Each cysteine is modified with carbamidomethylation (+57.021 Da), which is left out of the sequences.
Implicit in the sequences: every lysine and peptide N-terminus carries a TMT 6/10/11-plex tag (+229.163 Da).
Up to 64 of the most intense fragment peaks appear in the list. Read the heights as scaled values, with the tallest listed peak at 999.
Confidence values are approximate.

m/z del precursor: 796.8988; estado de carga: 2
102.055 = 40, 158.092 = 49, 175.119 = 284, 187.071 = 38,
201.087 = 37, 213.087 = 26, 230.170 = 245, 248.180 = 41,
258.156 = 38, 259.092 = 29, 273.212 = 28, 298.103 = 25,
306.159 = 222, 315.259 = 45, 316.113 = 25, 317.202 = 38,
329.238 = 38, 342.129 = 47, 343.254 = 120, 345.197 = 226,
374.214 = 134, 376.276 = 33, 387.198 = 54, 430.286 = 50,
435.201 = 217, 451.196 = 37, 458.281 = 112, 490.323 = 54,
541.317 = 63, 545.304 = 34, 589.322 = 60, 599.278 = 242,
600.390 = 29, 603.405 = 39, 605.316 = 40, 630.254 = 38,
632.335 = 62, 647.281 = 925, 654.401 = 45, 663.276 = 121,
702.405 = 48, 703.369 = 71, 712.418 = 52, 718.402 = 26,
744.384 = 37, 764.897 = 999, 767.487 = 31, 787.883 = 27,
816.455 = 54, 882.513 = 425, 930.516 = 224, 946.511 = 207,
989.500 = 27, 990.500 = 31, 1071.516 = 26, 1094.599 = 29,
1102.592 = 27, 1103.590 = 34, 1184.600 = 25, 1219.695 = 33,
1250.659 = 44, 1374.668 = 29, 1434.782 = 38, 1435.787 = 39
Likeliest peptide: DLM[+15.9949]ILDPDEMR (high, 99%)
PTMs: oxidation on M3
Molecular formula: C64[13C]4H114N15[15N]O23S2
Monoisotopic mass: 1591.7789 Da
Precursor mass error: +2.6 ppm
Matched intensity: 67%
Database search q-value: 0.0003
Source protein: Adenylyl-sulfate reductase subunit beta (aprB, A0A6P1ZM66)
Protein positions: 28-38
Organism: Oceanidesulfovibrio marinus
Order not shown by the fragments: L5-D6, P7-D8
Peak identities: Imm-E 102.06; y1-NH3 158.09; y1 175.12; tag ion 230.17; y2 306.16; a1 317.20; internal PDE 342.13; b1 345.20; a2 430.29; y3 435.20; b2 458.28; b3-CH4SO 541.32; b3 605.32; y5-NH3 630.25; y5 647.28; b4-CH4SO 654.40; b4 718.40; parent-CH4SO++ 764.90; b5-CH4SO 767.49; parent-H2O++ 787.88; b6-CH4SO 882.51; b6 946.51; y9-CH4SO 1071.52; b8-CH4SO 1094.60; y10-CH4SO 1184.60

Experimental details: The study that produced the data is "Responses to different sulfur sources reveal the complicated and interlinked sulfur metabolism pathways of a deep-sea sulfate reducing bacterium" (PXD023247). Sample organism: Oceanidesulfovibrio marinus. Sample details: run type: fraction series; strain: CS1; material: cells. Digestion of the proteins employed trypsin. Run on Q Exactive Plus, fragmented with HCD.